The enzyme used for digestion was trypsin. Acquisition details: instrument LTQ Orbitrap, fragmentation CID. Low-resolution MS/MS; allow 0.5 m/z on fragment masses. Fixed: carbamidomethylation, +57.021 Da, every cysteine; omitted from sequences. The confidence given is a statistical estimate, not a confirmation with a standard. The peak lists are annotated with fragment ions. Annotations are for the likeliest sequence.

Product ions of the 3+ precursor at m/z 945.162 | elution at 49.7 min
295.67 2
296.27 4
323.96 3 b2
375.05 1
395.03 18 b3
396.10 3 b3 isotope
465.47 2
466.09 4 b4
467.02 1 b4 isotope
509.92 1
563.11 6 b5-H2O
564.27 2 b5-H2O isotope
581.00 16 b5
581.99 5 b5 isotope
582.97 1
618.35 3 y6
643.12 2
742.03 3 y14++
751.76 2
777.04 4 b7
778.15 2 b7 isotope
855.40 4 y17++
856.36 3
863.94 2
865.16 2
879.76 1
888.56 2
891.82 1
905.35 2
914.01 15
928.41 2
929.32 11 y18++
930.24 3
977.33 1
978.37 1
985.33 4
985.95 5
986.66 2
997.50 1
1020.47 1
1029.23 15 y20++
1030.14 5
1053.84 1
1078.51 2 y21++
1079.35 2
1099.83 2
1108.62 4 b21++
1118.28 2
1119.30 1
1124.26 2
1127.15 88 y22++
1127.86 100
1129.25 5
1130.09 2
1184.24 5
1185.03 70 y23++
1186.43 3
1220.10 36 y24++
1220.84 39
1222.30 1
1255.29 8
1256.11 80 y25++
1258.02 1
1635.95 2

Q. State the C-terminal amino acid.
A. Lysine, K.

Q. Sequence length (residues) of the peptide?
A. A total of 27 residues.

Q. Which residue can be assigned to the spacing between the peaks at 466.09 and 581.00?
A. A difference of 114.91 is observed; it matches aspartate (D), residue mass 115.03.

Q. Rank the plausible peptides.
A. CYAADPVSIFGGIVVANRPLDVATAEK
Est. probability: 99%
Not ruled out: none in contention

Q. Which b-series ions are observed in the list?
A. b2, b3, b4, b5, b7 and b21.

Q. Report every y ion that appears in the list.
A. y6, y14, y17, y18, y20, y21, y22, y23, y24 and y25.